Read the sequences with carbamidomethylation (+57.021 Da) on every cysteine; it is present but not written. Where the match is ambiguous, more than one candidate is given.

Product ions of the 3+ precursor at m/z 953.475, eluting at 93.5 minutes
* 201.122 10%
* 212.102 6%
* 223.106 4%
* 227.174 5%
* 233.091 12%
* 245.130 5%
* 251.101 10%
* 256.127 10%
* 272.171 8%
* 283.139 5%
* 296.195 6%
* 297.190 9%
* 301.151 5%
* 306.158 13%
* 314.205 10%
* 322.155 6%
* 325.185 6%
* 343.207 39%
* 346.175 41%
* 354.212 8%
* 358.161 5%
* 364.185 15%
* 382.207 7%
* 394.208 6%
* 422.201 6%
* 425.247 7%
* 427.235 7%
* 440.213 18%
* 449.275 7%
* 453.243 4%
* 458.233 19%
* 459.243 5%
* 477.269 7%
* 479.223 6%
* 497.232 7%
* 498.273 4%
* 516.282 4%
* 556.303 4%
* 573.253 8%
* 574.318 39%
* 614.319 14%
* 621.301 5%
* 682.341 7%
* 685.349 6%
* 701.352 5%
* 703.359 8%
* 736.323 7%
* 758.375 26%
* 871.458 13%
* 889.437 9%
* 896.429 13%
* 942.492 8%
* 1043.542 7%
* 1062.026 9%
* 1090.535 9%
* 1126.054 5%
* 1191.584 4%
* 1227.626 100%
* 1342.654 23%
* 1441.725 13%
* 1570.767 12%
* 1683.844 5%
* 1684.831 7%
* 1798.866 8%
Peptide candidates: {"YSLLMAGPGGIDLEVDPSTAIGKDDAPR": 0.99}
Formula: C124H200N32O43S | Calculated mass: 2857.4168 Da | Matched intensity: 70% | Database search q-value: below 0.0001 | Species: Nitrospira moscoviensis | Residues the ladder does not order: Y1-S2, P8-I11, P17-S18, P27-R28
Interpreted peaks: 272.171 -> y2, 343.207 -> y3, 458.233 -> y4, 573.253 -> y5, 701.352 -> y6, 758.375 -> y7, 871.458 -> y8, 942.492 -> y9, 1043.542 -> y10, 1227.626 -> y12, 614.319 -> y12(2+), 1342.654 -> y13, 1441.725 -> y14, 1570.767 -> y15, 1683.844 -> y16, 1798.866 -> y17, 1062.026 -> y21(2+), 1090.535 -> y22(2+), 1126.054 -> y23(2+), 1191.584 -> y24(2+), 251.101 -> b2, 364.185 -> b3, 477.269 -> b4, 233.091 -> b2-H2O, 346.175 -> b3-H2O, 223.106 -> a2, 449.275 -> a4, 201.122 -> int(SL), 212.102 -> int(GPG), 227.174 -> int(LL), 245.130 -> int(LM), 283.139 -> int(AGPG), 296.195 -> int(SLL-H2O), 301.151 -> int(GKD), 314.205 -> int(SLL), 325.185 -> int(PGGI), 358.161 -> int(DLE), 440.213 -> int(PGGID)

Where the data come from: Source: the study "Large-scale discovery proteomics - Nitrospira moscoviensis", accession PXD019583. The sample was taken from Nitrospira moscoviensis. Proteolysis was carried out with trypsin. The instrument in this experiment was Q Exactive.